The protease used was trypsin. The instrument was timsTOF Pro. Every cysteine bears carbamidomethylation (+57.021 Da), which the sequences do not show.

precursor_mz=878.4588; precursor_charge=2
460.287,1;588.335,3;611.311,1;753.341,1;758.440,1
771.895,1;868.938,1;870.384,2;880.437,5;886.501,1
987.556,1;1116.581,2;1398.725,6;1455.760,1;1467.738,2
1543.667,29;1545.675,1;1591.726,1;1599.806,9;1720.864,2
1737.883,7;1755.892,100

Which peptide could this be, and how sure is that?
GVGSGPANETQAVQALEK (fairly confident)

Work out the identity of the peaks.
| m/z | ion |
|---|---|
| 588.34 | y5+ |
| 758.44 | y7+ |
| 771.90 | y15++ |
| 870.38 | b10+ |
| 886.50 | y8+ |
| 987.56 | y9+ |
| 1116.58 | y10+ |
| 1398.73 | y13+ |
| 1455.76 | y14+ |
| 1599.81 | y16+ |
| 1755.89 | precursor+ |